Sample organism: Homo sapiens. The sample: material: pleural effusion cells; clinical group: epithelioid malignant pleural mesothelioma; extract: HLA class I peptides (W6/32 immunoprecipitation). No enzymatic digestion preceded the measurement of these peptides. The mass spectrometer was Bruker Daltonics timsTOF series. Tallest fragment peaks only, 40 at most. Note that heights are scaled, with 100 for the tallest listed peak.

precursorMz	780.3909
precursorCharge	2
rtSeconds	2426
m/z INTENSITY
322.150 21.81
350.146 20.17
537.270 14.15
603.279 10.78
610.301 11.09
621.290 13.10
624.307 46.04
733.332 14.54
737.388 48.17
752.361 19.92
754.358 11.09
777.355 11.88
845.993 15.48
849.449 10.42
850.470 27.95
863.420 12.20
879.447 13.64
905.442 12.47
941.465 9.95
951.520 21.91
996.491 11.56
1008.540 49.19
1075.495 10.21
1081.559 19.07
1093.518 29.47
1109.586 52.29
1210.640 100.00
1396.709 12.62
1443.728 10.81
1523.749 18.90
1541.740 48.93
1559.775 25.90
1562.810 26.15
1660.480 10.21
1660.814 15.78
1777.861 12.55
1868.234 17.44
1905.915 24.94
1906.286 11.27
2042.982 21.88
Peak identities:
322.150,a2
350.146,b2
537.270,y4
624.307,y5
737.388,y6
850.470,y7
951.520,y8
1008.540,y9
1109.586,y10
1210.640,y11
1396.709,y12
1559.775,parent
Peptide call: YWTTGTIISSQRF (confident, 99%)
PTMs: none
Formula: C72H106N18O21
Precursor mass error: -6.9 ppm
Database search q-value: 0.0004
Protein: Epoxide hydrolase 1 (EPHX1, P07099)
Location: 361-373
Taxon: Homo sapiens
Neutral mass: 1558.767 Da
Order not shown by the fragments: S10-F13